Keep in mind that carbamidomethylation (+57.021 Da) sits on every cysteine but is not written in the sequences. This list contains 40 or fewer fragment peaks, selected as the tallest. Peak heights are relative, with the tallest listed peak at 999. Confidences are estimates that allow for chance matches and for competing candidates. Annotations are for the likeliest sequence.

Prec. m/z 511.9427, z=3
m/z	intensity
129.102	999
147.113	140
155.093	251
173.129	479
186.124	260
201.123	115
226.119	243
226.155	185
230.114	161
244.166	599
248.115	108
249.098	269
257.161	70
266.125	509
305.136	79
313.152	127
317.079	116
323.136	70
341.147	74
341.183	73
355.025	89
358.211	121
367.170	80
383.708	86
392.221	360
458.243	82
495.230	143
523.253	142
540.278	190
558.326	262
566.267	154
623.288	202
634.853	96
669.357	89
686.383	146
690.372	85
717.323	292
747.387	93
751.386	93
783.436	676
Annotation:
ion	m/z
y(1)-H2O	129.102
y(1)	147.113
int(SL-CO)	173.129
int(GK)	186.124
int(SL)	201.123
int(PQ)	226.119
y(2)-H2O	226.155
int(QT)	230.114
y(2)	244.166
b(4)++	248.115
b(2)-NH3	249.098
int(AGK)	257.161
b(2)	266.125
int(PQS)	313.152
y(3)-NH3	341.183
y(3)	358.211
b(3)	367.170
y(7)-NH3++	383.708
y(7)++	392.221
b(4)	495.230
int(PQSLN)	540.278
y(5)	558.326
b(5)	566.267
b(6)	623.288
y(12)++	634.853
y(6)-NH3	669.357
y(6)	686.383
y(13)-NH3++	690.372
b(7)	751.386
y(7)	783.436
Putative peptide: HQTQAGKPQSLNPK
Match probability: 99%
Modified residues: none | Monoisotopic mass: 1532.8059 Da | Precursor mass error: +0.2 ppm | Share of listed intensity explained: 85% | Cleavages seen: 11 of 13 | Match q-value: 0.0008 | Peptide ends: one end was not made by the enzyme

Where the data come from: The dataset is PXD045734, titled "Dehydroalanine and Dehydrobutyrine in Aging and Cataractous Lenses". Taxonomy: Homo sapiens. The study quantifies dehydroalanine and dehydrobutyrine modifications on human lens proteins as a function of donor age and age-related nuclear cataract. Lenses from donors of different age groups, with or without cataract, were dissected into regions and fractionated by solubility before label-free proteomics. Sample conditions: material: lens fiber cells; extract: urea-insoluble fraction. Proteolysis: trypsin. Setup: Q Exactive, HCD.